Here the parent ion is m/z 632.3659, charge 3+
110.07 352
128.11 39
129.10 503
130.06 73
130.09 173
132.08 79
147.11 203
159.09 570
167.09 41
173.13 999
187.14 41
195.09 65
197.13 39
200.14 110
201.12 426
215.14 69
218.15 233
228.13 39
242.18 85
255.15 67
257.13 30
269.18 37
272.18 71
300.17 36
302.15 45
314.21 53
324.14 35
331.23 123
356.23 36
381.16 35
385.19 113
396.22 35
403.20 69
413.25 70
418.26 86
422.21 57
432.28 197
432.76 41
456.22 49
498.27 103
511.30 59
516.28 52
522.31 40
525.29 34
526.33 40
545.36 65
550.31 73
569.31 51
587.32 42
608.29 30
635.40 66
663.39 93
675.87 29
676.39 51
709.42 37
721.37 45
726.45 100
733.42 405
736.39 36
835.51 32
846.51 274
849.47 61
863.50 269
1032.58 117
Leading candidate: SLLKNLGHWLGMITLAK (confidence 0.99)
Chemical formula: C88H147N23O21S
Calculated mass: 1894.0863 Da
Error: -5.5 ppm
Bonds covered: 11 of 16
From protein: CCR4-NOT transcription complex subunit 1 (CNOT1, A5YKK6)
Protein positions: 1190-1206
Observed mass: 1894.076 Da
Order taken from the database: S1-L2, K4-G7, G11-M12
Peak annotations: y(1) 147.11 | y(2) 218.15 | y(3) 331.23 | y(4) 432.28 | y(5) 545.36 | y(7) 733.42 | y(8) 846.51 | y(9) 1032.58 | b(2) 201.12 | b(3) 314.21 | b(7) 726.45 | b(8) 863.50 | b(9)++ 525.29 | b(12)++ 675.87 | y(1)-H2O 129.10 | y(1)-NH3 130.09 | y(2)-H2O 200.14 | b(7)-NH3 709.42 | a(2) 173.13 | a(8) 835.51 | int GH-CO 167.09 | int IT-CO 187.14 | int GH 195.09 | int IT-H2O 197.13 | int IT 215.14 | int NL 228.13 | int LK 242.18 | int WL-CO 272.18 | int WL 300.17 | int LGM 302.15 | int HW 324.14 | int LKN 356.23 | int GHW 381.16 | int GMIT 403.20 | int KNLG 413.25 | int NLGH 422.21 | imm(H) 110.07 | imm(W) 159.09

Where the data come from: Species: Homo sapiens. Proteolytic enzyme: trypsin. Fragmentation: HCD.